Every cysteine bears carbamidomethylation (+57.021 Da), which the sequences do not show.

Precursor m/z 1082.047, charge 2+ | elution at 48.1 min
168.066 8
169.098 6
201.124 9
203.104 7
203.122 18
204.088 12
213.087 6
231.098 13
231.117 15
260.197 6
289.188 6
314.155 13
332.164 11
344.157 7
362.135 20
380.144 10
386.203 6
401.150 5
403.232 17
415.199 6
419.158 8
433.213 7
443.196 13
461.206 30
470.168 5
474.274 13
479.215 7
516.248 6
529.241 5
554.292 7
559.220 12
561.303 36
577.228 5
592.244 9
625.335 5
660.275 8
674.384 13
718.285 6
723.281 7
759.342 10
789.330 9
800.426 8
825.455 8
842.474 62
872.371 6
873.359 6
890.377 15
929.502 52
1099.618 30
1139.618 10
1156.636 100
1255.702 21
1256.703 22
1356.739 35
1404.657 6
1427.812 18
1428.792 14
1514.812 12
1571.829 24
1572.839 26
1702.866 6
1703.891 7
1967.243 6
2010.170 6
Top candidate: MVTEMGSATVGGISPALSANAAK (99%)
Monoisotopic mass: 2162.0711 Da; Share of listed intensity explained: 79%; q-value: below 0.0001; Measured neutral mass: 2162.079 Da; Residues whose order the peaks leave open: M1-V2, G12-I13, P15-A16, A21-K23
Peak labels: 289.188 is y3; 403.232 is y4; 474.274 is y5; 561.303 is y6; 674.384 is y7; 842.474 is y9; 929.502 is y10; 1099.618 is y12; 1156.636 is y13; 1255.702 is y14; 1356.739 is y15; 1427.812 is y16; 1514.812 is y17; 1571.829 is y18; 1702.866 is y19; 231.117 is b2; 332.164 is b3; 461.206 is b4; 592.244 is b5; 201.124 is y2-NH3; 386.203 is y4-NH3; 825.455 is y9-NH3; 1139.618 is y13-NH3; 314.155 is b3-H2O; 443.196 is b4-H2O; 718.285 is b7-H2O; 789.330 is b8-H2O; 890.377 is b9-H2O; 203.122 is a2; 433.213 is a4; 169.098 is internal-PA; 203.104 is internal-TE-CO; 213.087 is internal-TE-H2O; 231.098 is internal-TE; 344.157 is internal-SANA; 419.158 is internal-TEMG; 554.292 is internal-PALSAN; 1256.703 is y14 M+1; 1572.839 is y18 M+1

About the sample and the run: Peptides were generated by digestion with trypsin. The fragmentation method was HCD.